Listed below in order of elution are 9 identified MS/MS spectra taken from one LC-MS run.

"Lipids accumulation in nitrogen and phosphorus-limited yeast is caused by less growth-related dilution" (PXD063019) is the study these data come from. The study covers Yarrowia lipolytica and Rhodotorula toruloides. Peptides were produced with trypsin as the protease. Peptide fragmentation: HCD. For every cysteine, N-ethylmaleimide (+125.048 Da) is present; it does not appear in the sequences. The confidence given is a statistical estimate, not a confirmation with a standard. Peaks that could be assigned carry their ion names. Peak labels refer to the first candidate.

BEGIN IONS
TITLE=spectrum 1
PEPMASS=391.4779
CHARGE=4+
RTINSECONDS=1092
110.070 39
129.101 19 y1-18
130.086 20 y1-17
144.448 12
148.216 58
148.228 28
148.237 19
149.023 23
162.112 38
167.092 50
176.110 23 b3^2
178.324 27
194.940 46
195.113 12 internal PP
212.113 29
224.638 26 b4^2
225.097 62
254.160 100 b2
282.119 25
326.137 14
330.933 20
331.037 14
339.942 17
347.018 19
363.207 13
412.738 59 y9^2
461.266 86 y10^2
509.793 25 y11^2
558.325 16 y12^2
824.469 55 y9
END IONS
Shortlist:
1. RPPPPPPPGRPGAAAK | 0.90
Calculated mass: 1561.8841 Da
Intensity explained: 44%
Bond coverage: 6 of 15
Measured neutral mass: 1561.882 Da

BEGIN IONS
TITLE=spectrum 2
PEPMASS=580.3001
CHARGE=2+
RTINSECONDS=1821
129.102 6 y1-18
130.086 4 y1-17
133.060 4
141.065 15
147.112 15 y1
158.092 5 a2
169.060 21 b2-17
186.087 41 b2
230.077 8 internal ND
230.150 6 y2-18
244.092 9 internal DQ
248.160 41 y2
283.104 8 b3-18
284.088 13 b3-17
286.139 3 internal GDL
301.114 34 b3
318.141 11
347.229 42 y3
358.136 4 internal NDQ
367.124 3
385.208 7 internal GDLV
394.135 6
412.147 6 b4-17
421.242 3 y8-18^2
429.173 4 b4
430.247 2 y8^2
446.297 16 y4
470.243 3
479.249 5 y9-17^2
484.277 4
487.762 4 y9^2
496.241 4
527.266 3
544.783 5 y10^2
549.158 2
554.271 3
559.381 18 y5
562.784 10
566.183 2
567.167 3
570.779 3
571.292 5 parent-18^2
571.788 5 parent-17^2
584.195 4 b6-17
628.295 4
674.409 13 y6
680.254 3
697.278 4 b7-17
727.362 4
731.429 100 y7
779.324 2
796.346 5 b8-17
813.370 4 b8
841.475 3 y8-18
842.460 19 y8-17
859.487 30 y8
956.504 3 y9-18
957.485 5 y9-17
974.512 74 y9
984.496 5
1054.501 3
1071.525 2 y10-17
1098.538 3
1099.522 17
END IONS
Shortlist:
1. ANDQGDLVVTK | 0.99
Calculated mass: 1158.5881 Da
Intensity explained: 84%
Bond coverage: 10 of 10
Measured neutral mass: 1158.586 Da

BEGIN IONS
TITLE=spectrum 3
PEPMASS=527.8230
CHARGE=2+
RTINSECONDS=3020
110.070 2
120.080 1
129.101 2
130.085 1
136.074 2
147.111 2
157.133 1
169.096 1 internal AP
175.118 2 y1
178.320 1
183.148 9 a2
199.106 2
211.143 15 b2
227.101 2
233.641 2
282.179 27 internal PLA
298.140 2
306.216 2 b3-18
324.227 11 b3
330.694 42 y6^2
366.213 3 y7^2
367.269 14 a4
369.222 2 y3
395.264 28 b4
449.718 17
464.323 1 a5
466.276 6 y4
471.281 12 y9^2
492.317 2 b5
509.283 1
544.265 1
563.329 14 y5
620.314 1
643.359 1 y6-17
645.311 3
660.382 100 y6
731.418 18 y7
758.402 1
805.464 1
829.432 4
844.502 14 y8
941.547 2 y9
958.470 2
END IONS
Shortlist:
1. LPLAPPPPPR | 0.99
Calculated mass: 1053.6335 Da
Intensity explained: 86%
Bond coverage: 8 of 9
Measured neutral mass: 1053.631 Da

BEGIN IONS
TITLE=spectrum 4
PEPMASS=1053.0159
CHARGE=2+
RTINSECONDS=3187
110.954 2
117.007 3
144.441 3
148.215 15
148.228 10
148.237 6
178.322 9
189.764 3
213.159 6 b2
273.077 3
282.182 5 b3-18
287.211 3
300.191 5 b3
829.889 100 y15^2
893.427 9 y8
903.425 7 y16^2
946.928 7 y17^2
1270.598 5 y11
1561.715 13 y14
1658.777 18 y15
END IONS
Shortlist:
1. VISFPPGHVYDSATQETTR | 0.90
Calculated mass: 2104.0225 Da
Intensity explained: 75%
Bond coverage: 6 of 18
Measured neutral mass: 2104.017 Da

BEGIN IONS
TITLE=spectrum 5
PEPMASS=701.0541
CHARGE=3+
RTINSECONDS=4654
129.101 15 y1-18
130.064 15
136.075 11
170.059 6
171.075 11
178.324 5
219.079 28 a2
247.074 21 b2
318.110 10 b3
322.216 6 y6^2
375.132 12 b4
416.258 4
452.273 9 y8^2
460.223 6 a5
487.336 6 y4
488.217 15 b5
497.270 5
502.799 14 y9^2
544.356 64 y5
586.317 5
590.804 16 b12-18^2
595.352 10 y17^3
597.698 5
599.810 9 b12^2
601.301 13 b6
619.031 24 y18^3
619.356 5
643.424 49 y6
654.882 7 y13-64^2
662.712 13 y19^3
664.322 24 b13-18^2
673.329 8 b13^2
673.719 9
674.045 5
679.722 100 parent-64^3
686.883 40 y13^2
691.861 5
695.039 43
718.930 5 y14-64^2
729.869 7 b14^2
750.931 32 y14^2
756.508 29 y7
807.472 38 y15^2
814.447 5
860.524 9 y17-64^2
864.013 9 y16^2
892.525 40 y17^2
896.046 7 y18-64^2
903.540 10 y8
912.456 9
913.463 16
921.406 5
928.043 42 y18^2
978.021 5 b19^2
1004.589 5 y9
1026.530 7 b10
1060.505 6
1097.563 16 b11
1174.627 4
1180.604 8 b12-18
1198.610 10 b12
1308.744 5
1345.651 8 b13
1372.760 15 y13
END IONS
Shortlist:
1. DMAGLLKPEAATM[Oxidation]LVGALRK | 0.99
Calculated mass: 2100.1435 Da
Intensity explained: 82%
Bond coverage: 15 of 19
Measured neutral mass: 2100.140 Da

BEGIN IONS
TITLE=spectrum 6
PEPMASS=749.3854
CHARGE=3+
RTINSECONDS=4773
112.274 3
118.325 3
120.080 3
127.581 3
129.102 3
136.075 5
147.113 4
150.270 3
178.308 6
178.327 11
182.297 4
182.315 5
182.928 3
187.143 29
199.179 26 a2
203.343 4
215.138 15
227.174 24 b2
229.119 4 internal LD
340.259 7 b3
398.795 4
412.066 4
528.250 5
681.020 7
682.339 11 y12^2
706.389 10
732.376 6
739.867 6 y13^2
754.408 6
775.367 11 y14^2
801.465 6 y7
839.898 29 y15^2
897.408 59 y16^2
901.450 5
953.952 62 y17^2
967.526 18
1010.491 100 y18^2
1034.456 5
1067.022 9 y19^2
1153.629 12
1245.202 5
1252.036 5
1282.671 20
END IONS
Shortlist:
1. IIILDEADSMTQDAQSALRR | 0.90
Calculated mass: 2245.1372 Da
Intensity explained: 62%
Bond coverage: 9 of 19
Measured neutral mass: 2245.134 Da

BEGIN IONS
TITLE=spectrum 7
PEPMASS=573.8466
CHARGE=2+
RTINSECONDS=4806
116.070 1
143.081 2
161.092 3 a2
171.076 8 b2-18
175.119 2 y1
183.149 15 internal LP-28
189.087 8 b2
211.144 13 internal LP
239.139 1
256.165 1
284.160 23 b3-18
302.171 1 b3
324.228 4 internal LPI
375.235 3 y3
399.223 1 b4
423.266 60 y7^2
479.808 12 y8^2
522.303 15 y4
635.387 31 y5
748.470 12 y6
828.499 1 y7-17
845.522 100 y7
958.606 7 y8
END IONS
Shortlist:
1. STLPIIFTVR | 0.99
Calculated mass: 1145.6808 Da
Intensity explained: 98%
Bond coverage: 7 of 9
Measured neutral mass: 1145.679 Da

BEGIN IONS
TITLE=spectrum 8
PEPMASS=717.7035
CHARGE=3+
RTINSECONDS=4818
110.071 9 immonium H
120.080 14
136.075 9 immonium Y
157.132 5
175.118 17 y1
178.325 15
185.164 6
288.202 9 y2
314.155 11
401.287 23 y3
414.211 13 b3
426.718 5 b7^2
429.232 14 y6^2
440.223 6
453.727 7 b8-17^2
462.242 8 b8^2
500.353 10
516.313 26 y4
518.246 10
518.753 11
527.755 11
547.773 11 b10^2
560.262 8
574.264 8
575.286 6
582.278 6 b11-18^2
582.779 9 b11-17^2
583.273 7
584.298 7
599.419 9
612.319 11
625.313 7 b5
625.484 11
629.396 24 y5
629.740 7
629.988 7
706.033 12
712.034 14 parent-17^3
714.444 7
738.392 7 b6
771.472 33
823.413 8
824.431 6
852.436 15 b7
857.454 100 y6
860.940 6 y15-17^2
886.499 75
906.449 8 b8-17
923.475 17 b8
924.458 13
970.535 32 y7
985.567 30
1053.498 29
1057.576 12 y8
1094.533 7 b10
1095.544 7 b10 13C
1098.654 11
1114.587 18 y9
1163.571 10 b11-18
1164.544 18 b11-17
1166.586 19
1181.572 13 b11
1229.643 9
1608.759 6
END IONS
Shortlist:
1. IYHPNINANGSICLDILR | 0.99
Calculated mass: 2150.0943 Da
Intensity explained: 52%
Bond coverage: 14 of 17
Measured neutral mass: 2150.089 Da

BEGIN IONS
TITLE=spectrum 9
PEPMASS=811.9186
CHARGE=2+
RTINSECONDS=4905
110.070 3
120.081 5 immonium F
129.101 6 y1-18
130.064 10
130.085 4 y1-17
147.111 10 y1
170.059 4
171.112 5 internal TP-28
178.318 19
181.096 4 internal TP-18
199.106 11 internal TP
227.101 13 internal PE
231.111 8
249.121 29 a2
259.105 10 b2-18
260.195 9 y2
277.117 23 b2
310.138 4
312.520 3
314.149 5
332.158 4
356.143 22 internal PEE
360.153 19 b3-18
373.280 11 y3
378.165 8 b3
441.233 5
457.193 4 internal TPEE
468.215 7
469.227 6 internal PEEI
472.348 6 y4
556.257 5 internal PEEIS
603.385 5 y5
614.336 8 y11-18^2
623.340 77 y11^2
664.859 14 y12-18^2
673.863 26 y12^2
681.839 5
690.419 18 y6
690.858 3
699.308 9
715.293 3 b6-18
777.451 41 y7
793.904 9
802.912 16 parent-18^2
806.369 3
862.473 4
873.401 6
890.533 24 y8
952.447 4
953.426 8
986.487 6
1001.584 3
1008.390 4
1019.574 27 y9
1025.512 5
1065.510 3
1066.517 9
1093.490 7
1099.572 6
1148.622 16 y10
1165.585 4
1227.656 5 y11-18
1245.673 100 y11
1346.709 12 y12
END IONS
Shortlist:
1. EFTPEEISSMVLLK | 0.99
Calculated mass: 1621.8273 Da
Intensity explained: 78%
Bond coverage: 12 of 13
Measured neutral mass: 1621.823 Da